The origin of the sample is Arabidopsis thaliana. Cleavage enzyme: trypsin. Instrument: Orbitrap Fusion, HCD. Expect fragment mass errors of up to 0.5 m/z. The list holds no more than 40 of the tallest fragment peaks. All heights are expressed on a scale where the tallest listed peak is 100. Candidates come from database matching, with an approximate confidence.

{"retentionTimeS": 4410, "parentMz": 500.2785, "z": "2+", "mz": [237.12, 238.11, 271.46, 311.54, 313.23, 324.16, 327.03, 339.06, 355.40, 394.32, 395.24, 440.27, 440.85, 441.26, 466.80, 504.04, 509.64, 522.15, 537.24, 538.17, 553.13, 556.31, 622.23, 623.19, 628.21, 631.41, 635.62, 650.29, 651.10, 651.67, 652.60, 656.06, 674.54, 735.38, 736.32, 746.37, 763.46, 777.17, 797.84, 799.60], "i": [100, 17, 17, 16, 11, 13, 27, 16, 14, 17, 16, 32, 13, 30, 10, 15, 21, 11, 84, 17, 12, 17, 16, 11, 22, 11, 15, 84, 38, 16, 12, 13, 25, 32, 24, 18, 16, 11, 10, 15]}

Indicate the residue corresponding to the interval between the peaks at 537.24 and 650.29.
Gap: 113.05 | Match: leucine or isoleucine (L/I) | Residue mass: 113.08

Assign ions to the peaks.
237.12 -> y2, 440.27 -> b4, 537.24 -> b5, 538.17 -> b5 isotope, 650.29 -> b6, 651.10 -> b6 isotope, 674.54 -> y6, 746.37 -> b7-NH3, 763.46 -> b7

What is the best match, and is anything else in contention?
LPDNPIIFA
Confidence: 95%
Could also be: nothing close

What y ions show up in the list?
y2 and y6.

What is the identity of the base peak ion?
The ion y2 gives the peak at m/z 237.12; it corresponds to the last 2 residues (FA), charge 1+.

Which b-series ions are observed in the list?
b4, b5, b6 and b7.

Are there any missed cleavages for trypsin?
No site was missed.